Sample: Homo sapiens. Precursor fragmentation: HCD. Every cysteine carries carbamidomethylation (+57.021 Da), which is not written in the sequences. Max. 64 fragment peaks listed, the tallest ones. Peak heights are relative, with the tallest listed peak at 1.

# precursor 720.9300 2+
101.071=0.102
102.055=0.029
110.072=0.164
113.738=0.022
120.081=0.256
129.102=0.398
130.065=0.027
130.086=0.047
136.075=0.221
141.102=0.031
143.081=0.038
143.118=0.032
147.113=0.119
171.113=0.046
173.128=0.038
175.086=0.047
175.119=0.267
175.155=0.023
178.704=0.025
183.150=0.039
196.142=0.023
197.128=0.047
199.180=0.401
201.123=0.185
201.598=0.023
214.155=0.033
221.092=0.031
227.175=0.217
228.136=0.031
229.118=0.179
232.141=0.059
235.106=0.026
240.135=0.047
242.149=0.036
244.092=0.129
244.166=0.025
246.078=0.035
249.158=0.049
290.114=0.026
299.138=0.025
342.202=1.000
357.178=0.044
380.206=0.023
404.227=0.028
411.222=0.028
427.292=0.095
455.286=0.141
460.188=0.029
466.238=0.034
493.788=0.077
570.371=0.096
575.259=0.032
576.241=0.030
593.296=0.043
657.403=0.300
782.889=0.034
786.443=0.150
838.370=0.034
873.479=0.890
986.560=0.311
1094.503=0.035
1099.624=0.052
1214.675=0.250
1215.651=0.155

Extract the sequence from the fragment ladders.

Precursor neutral mass is 1439.845 Da (m/z 720.9300, charge state 2+).

y series, reading in from the C-terminus, initial value water plus a proton (19.018):
y1 175.119: +156.101 = R
y2 232.141: +57.022 = G
y ion 570.371: +338.230 = an open gap
y ion 657.403: +87.032 = S
y ion 786.443: +129.040 = E
y ion 873.479: +87.036 = S
y ion 986.560: +113.081 = L/I
y ion 1214.675: +228.115 = a gap that fits D + L/I, or E + V (order open)
Gap from the last y ion to MH+: 226.18 = a gap consistent with L/I + L/I

For the b series, read from the N-terminus and start from a proton (1.007):
b2 227.175: +226.168 = a gap consistent with L/I + L/I
b3 342.202: +115.027 = D
b4 455.286: +113.084 = L/I

Sequence with mass gaps: (226.168 Da)DLLSES(338.230 Da)GR. Any L could be I.

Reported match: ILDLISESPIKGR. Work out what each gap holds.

- IL: calculated 226.168, observed 226.168
- PIK: calculated 338.232, observed 338.230
Calculated mass 1439.835 Da; observed 1439.845 Da.

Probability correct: 90%
Fragment ions: 342.202 = b(3), 873.479 = y(8), 199.180 = a(2), 986.560 = y(9), 657.403 = y(6), 175.119 = y(1), 1214.675 = y(11), 227.175 = b(2), 201.123 = internal IS, 229.118 = internal LD, 786.443 = y(7), 455.286 = b(4), 570.371 = y(5), 427.292 = a(4), 493.788 = y(9)²⁺, 232.141 = y(2), 173.128 = internal IS-CO, 102.055 = E immonium